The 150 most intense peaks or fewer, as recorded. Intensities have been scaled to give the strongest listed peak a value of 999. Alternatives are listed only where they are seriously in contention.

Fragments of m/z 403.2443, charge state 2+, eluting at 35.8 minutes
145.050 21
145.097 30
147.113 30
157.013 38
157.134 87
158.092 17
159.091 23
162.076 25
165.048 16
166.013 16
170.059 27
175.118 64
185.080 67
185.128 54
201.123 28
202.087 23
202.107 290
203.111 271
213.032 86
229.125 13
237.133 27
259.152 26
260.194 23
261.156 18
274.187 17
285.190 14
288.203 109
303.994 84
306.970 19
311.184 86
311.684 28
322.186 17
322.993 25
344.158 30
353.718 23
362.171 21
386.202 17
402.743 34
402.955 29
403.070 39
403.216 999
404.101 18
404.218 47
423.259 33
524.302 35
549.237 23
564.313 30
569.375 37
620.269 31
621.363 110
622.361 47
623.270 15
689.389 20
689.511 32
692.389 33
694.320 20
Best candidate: IAPTYLK, 0.99
Modifications: none; Formula: C39H64N8O10; Error: -0.6 ppm; Share of listed intensity explained: 18%; Bonds covered: 6 of 6; Species: Danio rerio
Ions assigned:
ion	m/z
y1+	147.113
a2+	157.134
b2+	185.128
y2+	260.194
y5++	311.184
y5++ isotope	311.684
int. PTY-H2O	344.158
int. PTY	362.171
y3+	423.259
y4+	524.302
y5+	621.363
y5+ isotope	622.361
y6+	692.389

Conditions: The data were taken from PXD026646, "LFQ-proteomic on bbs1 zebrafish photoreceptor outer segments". The sample under study is from Danio rerio. Recorded for this sample: material: photoreceptor outer segments (retina); genotype: bbs1 knockout; time: adult, 5 months; extract: sucrose gradient enriched outer segments. The sample was digested using trypsin. Instrument: Q Exactive HF (fragmentation by HCD).